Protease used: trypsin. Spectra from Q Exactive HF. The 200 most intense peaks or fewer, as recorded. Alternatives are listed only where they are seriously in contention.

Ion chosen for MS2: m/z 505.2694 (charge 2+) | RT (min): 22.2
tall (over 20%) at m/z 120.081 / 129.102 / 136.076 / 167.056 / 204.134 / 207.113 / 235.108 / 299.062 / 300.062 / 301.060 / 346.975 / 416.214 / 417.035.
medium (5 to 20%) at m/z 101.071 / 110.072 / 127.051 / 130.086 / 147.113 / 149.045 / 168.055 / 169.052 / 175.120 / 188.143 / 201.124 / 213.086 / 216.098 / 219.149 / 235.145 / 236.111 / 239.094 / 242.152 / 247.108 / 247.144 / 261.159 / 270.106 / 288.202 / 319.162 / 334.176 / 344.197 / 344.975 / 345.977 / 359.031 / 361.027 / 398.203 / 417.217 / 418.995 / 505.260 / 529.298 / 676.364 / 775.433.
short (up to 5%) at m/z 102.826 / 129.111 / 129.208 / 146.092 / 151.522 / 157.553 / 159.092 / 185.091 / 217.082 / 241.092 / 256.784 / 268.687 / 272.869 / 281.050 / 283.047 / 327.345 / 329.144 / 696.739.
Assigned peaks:
147.113: y1
204.134: y2
319.162: y3
416.214: y4
529.298: y5
676.364: y6
775.433: y7
235.108: b2
334.176: b3
129.102: y1-H2O
130.086: y1-NH3
398.203: y4-H2O
207.113: a2
185.091: int(PD-CO)
213.086: int(PD)
219.149: int(VF-CO)
247.144: int(VF)
261.159: int(FL)
270.106: int(PDG)
120.081: F immonium
136.076: Y immonium
236.111: b2 13C
417.217: y4 13C
Matches: {"AYVFLPDGK": 0.99}
Modified residues: none; Calculated mass: 1008.5280 Da; Mass error: -3.7 ppm; Share of listed intensity explained: 51%; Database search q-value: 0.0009; Measured neutral mass: 1008.524 Da; Residues whose order the peaks leave open: A1-Y2